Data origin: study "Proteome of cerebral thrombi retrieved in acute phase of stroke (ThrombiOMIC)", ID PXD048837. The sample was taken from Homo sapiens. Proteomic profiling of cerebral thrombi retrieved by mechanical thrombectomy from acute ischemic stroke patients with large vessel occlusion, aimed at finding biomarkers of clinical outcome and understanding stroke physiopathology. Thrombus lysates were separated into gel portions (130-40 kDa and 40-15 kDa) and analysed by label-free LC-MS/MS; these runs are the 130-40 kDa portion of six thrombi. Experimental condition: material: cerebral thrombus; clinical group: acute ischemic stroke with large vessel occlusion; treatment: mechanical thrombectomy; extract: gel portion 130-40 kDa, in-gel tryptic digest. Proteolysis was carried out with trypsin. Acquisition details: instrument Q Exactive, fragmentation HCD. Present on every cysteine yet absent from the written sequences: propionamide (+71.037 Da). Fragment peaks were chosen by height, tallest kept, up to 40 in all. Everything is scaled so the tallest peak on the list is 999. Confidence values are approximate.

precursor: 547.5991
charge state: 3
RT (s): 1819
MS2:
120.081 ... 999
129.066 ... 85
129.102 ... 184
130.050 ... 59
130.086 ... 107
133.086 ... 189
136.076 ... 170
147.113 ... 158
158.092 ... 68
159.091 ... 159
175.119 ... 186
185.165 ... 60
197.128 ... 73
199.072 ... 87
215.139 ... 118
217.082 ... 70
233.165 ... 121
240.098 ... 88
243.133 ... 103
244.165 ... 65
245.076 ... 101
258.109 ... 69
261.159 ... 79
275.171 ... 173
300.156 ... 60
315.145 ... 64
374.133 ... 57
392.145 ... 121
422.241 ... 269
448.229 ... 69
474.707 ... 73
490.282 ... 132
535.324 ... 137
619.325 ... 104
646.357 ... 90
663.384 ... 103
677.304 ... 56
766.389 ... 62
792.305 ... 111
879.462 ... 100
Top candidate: EDFLEQSEQLFGAK (99%)
Calculated mass: 1639.7730 Da; Precursor error: +1.5 ppm; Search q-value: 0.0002; Source protein: Alpha-2-antiplasmin (SERPINF2, P08697); Protein positions: 176-189; Neutral mass: 1639.775 Da; Residues the ladder does not order: E1-D2, L4-Q6, S7-E8, G12-A13
Peaks accounted for:
imm F 120.08
GA internal 129.07
y(1)-H2O 129.10
y(1)-NH3 130.09
y(1) 147.11
LE-CO internal 215.14
a(2) 217.08
FL-CO internal 233.17
EQ-H2O internal 240.10
LE internal 243.13
b(2) 245.08
EQ internal 258.11
FL internal 261.16
y(3) 275.17
b(3)-H2O 374.13
b(3) 392.15
y(4) 422.24
y(5) 535.32
y(6)-NH3 646.36
y(6) 663.38
y(8) 879.46